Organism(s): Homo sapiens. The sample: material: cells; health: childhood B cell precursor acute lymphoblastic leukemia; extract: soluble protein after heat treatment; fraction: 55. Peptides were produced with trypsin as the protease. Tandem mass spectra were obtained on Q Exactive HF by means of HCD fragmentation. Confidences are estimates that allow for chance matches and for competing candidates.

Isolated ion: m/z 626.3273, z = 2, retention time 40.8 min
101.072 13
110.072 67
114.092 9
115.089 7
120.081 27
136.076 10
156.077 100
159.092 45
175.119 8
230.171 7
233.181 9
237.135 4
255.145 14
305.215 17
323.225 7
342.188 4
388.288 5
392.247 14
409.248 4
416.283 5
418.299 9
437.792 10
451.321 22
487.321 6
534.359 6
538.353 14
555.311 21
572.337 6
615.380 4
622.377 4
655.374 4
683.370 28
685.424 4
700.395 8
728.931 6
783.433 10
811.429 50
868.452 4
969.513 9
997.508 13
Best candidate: [TMTpro]-SYQQWVH [very high]
Chemical formula: C52[13C]7H83N13[15N]2O15 | Calculated monoisotopic mass: 1250.6369 Da | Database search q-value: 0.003 | Cleavage: one end was not made by the enzyme | Residues whose order the peaks leave open: none
Ion assignments:
imm Q 101.072
imm H 110.072
imm Y 136.076
y1 156.077
imm W 159.092
y2-H2O 237.135
y2 255.145
cleaved tag 305.215
b1 392.247
b2 555.311
a3 655.374
b3 683.370
a4 783.433
b4 811.429
a5 969.513
b5 997.508